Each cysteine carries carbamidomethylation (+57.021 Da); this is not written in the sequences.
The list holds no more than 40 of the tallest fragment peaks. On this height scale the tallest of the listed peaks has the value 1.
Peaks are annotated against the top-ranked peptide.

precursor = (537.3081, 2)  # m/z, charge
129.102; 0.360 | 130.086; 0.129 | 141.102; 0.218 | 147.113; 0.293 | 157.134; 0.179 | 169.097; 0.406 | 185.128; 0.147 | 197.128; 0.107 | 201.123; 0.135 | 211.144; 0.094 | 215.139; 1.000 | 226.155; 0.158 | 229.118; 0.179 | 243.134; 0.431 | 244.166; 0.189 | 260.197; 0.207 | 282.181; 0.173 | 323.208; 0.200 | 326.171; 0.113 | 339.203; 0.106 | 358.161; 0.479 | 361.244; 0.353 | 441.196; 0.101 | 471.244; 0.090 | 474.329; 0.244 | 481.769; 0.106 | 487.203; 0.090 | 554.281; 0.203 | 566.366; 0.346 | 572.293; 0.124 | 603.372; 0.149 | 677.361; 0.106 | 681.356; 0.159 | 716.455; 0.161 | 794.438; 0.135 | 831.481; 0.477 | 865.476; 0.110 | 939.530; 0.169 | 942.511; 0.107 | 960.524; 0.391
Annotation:
129.102,y1-H2O
130.086,y1-NH3
147.113,y1
201.123,int DL-CO
215.139,a2
229.118,int DL
243.134,b2
260.197,y2
358.161,b3
361.244,y3
471.244,b4
474.329,y4
487.203,int EDLE
603.372,y5
716.455,y6
831.481,y7
942.511,y8-H2O
960.524,y8
Assignment: IEDLELTLK, probability 0.99
Formula: C48H84N10O17 | Calculated monoisotopic mass: 1072.6016 Da | Intensity explained: 59% | Source protein: Transient receptor potential cation channel protein painless (LOC118267414, A0A9R0D1Z4) | Location: 928-936 | Species: Spodoptera frugiperda

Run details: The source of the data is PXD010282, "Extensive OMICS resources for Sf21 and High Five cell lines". Species in the dataset: Spodoptera frugiperda and Trichoplusia ni. Conditions of this sample: strain: Sf21; material: cells; extract: tryptic peptides, high pH reversed-phase prefractionated; method: MaxQuant Andromeda peak list, HCD FTMS. Cleaved with trypsin. Fragment peaks have been charge-reduced to 1+ wherever their charge could be determined.